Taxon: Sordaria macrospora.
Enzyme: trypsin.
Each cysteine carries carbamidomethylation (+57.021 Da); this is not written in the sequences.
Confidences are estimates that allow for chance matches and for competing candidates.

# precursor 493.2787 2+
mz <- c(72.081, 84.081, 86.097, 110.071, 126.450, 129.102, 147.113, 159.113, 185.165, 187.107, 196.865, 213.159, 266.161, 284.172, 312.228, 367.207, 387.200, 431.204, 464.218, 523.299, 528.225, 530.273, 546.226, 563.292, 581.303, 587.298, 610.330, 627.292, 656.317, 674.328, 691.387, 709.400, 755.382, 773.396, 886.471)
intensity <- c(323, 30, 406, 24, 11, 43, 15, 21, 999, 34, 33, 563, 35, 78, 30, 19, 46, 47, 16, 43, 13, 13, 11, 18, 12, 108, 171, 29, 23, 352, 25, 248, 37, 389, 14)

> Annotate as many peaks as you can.
ion	m/z
a2	185.165
b2	213.159
immonium L/I	86.097
y7	773.396
y6	674.328
immonium V	72.081
y7-CH4SO	709.400
y6-CH4SO	610.330
y5	587.298
y2	284.172
y3	431.204
y7^2	387.200
y1-H2O	129.102
y5-CH4SO	523.299
y7-H2O	755.382
y2-H2O	266.161
int VS	187.107
immonium K-NH3	84.081
b3	312.228
immonium H	110.071
y6-H2O	656.317
int VS-CO	159.113
y3-CH4SO	367.207
y1	147.113
y8	886.471
y4	530.273

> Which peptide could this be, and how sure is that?
1. VIVSGVM[+15.9949]HK (confidence 99%)

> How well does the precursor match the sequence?
With a calculated m/z of 493.2786, the error comes to +0.2 ppm.